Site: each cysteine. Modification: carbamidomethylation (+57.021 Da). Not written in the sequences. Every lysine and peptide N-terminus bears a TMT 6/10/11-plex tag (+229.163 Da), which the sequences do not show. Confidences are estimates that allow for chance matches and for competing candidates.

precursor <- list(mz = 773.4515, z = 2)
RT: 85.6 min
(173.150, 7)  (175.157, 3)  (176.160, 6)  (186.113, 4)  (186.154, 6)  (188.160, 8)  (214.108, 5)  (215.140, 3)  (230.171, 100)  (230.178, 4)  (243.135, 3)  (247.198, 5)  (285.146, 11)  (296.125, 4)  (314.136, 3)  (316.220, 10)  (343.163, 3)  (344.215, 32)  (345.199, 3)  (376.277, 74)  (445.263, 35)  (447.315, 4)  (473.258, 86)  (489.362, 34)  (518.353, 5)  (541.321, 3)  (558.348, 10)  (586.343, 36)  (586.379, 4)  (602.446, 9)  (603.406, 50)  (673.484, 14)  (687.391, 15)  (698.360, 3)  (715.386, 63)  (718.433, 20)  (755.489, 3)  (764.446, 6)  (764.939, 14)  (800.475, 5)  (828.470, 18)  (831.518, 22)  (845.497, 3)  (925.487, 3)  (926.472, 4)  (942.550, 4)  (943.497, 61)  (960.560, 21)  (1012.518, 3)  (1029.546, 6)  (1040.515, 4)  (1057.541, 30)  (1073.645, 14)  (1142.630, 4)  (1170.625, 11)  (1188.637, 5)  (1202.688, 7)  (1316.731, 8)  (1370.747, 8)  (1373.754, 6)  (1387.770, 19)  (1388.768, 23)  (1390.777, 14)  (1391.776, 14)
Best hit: NEIELDNLK
Estimated probability: 99%
Modified residues: only the fixed ones
Mass error: +4.4 ppm
Intensity explained: 80%
Backbone bonds with an ion: 8 of 8
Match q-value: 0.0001
Source protein: Peptidase M24 (Dhaf_4587, B8FWU0)
Taxon: Desulfitobacterium hafniense
Observed mass: 1544.888 Da
Fragment assignments:
230.171: intact tag
473.258: b2
376.277: y1
715.386: b4
943.497: b6
603.406: y3
586.343: b3
445.263: a2
489.362: y2
344.215: b1
1057.541: b7
831.518: y5
960.560: y6
718.433: y4
828.470: b5
687.391: a4
764.939: p-NH3 2+
1073.645: y7
1170.625: b8
316.220: a1
558.348: a3
1202.688: y8
764.446: p-H2O 2+
1029.546: a7
800.475: a5
586.379: y3-NH3
1142.630: a8
926.472: b6-NH3
942.550: y6-H2O
1040.515: b7-NH3
698.360: b4-NH3
243.135: int(EI)
343.163: int(LDN)
215.140: int(EI-CO)
925.487: b6-H2O

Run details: Taxonomy: Desulfitobacterium hafniense DCB-2. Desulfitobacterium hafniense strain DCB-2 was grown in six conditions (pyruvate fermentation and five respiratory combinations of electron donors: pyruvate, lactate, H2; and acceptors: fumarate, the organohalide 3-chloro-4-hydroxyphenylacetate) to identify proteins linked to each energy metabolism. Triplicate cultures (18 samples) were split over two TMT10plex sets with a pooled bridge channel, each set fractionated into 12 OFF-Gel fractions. Recorded for this sample: strain: DCB-2; material: cells; extract: OFF-Gel peptide fraction; fraction: 01. Digestion: trypsin. Setup: Orbitrap Fusion Lumos, HCD.